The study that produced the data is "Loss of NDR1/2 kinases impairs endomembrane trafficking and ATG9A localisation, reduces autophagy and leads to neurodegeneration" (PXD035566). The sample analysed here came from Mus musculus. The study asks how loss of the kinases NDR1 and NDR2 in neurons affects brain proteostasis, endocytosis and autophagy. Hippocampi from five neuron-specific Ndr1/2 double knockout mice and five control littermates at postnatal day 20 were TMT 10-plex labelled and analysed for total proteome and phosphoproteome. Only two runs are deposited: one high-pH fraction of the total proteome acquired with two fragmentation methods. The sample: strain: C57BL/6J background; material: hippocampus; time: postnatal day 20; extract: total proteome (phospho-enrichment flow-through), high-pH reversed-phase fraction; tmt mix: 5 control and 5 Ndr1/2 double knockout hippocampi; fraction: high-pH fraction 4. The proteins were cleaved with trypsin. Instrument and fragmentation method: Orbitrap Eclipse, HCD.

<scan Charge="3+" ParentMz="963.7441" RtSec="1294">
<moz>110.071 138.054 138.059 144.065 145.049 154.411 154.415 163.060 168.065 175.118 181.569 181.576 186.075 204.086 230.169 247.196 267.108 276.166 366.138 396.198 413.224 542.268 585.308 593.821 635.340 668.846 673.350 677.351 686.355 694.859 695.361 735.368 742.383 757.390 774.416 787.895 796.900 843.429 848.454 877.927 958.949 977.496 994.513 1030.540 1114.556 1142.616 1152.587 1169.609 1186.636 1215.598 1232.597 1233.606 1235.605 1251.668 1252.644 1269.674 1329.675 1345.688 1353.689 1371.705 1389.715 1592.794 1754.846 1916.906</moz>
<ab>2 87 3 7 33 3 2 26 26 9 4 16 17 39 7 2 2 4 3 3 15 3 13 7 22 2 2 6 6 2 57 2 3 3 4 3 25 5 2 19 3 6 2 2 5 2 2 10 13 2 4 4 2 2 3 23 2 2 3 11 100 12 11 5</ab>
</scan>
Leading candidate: [+229.1629]-N[+1702.5813]TSLEHTR
Confidence: probable
Elemental formula: C110[13C]4H190N17[15N]O67 | Bonds covered: 6 of 7 | Species: Mus musculus | Measured neutral mass: 2888.210 Da | Order taken from the database: S3-L4
Fragment assignments: {"imm. H": 110.071, "HexNAc fragment": 138.054, "HexNAc fragment": 144.065, "HexNAc-2H2O": 168.065, "y1": 175.118, "HexNAc-H2O": 186.075, "HexNAc": 204.086, "tag ion": 230.169, "int. EH": 267.108, "y2": 276.166, "HexHexNAc": 366.138, "y3-NH3": 396.198, "y3": 413.224, "y4": 542.268, "Y0(2+)": 593.821, "Y1(2+)": 695.361, "y6": 742.383, "b5-NH3": 757.390, "b5": 774.416, "Y2(2+)": 796.900, "y7": 843.429, "Y3(2+)": 877.927, "Y4(2+)": 958.949, "b7-H2O": 994.513, "Y0": 1186.636, "Y1": 1389.715, "Y2": 1592.794, "Y3": 1754.846, "Y4": 1916.906}